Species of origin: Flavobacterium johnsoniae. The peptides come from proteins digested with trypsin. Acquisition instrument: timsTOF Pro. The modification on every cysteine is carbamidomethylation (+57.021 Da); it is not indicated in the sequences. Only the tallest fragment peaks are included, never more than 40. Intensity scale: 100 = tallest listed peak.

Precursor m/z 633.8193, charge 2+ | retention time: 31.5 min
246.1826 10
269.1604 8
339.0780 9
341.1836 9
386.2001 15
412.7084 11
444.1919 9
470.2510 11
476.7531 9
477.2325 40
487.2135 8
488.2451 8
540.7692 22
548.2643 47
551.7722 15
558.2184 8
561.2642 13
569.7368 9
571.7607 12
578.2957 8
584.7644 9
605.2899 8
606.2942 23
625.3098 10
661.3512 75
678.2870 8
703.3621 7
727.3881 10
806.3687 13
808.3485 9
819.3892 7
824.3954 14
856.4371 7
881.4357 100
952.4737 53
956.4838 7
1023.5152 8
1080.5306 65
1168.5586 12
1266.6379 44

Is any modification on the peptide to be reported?
No, nothing to report.

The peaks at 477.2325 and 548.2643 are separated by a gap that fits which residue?
A difference of 71.0318 is observed; it matches alanine (A), residue mass 71.0371.

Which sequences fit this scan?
{"VSGAAGYIADNTK": 0.99}

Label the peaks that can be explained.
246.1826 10 none
269.1604 8 none
339.0780 9 none
341.1836 9 none
386.2001 15 b5+
412.7084 11 y7++
444.1919 9 none
470.2510 11 none
476.7531 9 none
477.2325 40 y4+
487.2135 8 none
488.2451 8 none
540.7692 22 y11++
548.2643 47 y5+
551.7722 15 none
558.2184 8 none
561.2642 13 none
569.7368 9 none
571.7607 12 none
578.2957 8 a7+
584.7644 9 none
605.2899 8 none
606.2942 23 b7+
625.3098 10 p-NH3++
661.3512 75 y6+
678.2870 8 none
703.3621 7 none
727.3881 10 none
806.3687 13 none
808.3485 9 none
819.3892 7 none
824.3954 14 none
856.4371 7 none
881.4357 100 y8+
952.4737 53 y9+
956.4838 7 none
1023.5152 8 y10+
1080.5306 65 y11+
1168.5586 12 none
1266.6379 44 p+

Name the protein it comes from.
Susd and RagB outer membrane lipoprotein (SAMN05444388_10227, A0A1M5IBB6), residues 388 to 400.

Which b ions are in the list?
b5 and b7.